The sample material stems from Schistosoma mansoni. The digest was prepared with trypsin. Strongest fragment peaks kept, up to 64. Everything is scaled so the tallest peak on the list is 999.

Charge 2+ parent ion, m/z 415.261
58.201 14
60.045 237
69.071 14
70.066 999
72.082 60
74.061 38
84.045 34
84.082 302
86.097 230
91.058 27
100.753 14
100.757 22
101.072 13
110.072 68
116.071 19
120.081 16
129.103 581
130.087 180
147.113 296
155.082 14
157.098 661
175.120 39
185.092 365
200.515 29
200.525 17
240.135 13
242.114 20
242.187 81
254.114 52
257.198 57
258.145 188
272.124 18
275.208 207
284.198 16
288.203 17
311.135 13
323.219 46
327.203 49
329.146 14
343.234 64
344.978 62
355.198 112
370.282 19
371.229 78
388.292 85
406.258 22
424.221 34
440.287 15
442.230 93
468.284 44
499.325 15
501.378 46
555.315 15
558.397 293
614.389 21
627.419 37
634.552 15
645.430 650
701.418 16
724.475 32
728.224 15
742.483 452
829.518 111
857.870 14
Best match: SPSGLIKK
Est. probability: 99%
Monoisotopic mass: 828.5069 Da
Matched intensity: 90%
Backbone bonds with an ion: 7 of 7
Observed mass: 828.507 Da
Residues whose order the peaks leave open: none
Explained peaks:
58.201 14 unassigned
60.045 237 a1
69.071 14 unassigned
70.066 999 immonium P
72.082 60 unassigned
74.061 38 unassigned
84.045 34 unassigned
84.082 302 immonium K-NH3
86.097 230 immonium L/I
91.058 27 unassigned
100.753 14 unassigned
100.757 22 unassigned
101.072 13 unassigned
110.072 68 unassigned
116.071 19 unassigned
120.081 16 unassigned
129.103 581 y1-H2O
130.087 180 y1-NH3
147.113 296 y1
155.082 14 unassigned
157.098 661 a2
175.120 39 unassigned
185.092 365 b2
200.515 29 unassigned
200.525 17 unassigned
240.135 13 int(SGL-H2O)
242.114 20 int(PSG)
242.187 81 int(IK)
254.114 52 b3-H2O
257.198 57 y2-H2O
258.145 188 int(SGL)
272.124 18 b3
275.208 207 y2
284.198 16 int(GLI)
288.203 17 unassigned
311.135 13 b4-H2O
323.219 46 y6++
327.203 49 unassigned
329.146 14 b4
343.234 64 unassigned
344.978 62 unassigned
355.198 112 int(PSGL)
370.282 19 y3-H2O
371.229 78 int(SGLI)
388.292 85 y3
406.258 22 p-H2O++
424.221 34 b5-H2O
440.287 15 unassigned
442.230 93 b5
468.284 44 int(PSGLI)
499.325 15 unassigned
501.378 46 y4
555.315 15 b6
558.397 293 y5
614.389 21 unassigned
627.419 37 y6-H2O
634.552 15 unassigned
645.430 650 y6
701.418 16 unassigned
724.475 32 y7-H2O
728.224 15 unassigned
742.483 452 y7
829.518 111 p
857.870 14 unassigned